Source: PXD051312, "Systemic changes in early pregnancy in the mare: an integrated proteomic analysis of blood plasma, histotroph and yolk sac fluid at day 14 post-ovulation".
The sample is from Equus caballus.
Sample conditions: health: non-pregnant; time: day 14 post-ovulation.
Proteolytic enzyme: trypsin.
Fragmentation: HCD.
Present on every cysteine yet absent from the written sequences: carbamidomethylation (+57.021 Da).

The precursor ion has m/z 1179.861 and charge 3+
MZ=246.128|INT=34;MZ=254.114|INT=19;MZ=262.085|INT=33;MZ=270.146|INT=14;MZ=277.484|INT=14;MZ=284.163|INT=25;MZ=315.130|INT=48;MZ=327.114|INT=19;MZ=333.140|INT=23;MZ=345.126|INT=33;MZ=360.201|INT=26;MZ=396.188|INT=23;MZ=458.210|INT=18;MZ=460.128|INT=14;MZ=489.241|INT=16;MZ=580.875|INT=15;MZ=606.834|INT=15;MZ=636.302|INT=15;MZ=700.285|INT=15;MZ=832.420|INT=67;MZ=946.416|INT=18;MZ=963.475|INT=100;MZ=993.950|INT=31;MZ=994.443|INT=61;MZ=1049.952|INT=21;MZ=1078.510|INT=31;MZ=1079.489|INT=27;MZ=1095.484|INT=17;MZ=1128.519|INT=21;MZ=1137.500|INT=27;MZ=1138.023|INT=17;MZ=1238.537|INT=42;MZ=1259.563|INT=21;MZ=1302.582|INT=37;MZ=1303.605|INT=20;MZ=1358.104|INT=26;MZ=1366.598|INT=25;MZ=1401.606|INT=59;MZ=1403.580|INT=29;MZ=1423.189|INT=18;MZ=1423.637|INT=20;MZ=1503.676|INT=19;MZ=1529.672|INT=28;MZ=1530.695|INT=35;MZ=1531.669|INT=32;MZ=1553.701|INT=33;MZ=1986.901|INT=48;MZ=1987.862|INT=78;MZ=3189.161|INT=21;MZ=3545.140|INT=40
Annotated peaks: [(963.475, "y8"), (832.420, "y7"), (994.443, "y16^2+ isotope"), (1401.606, "y11"), (1986.901, "y16"), (315.130, "b4-H2O"), (1238.537, "y10"), (1302.582, "y22^2+"), (262.085, "internal TC"), (345.126, "internal PSC"), (1553.701, "y26^2+"), (1078.510, "y9"), (993.950, "y16^2+"), (1529.672, "y12"), (1137.500, "y19^2+"), (1358.104, "y23-NH3^2+"), (360.201, "y3"), (1366.598, "y23^2+"), (333.140, "b4"), (1049.952, "y17-NH3^2+"), (1128.519, "y19-H2O^2+"), (327.114, "internal PSC-H2O"), (458.210, "internal PSCI"), (489.241, "y4"), (636.302, "y5")]
Ranking:
1. TSGSVTCLQSGWSAQ(+0.98)PSCIKYCDMPVFENAR, probability 80%
2. something else, probability 20%
Measured neutral mass: 3536.561 Da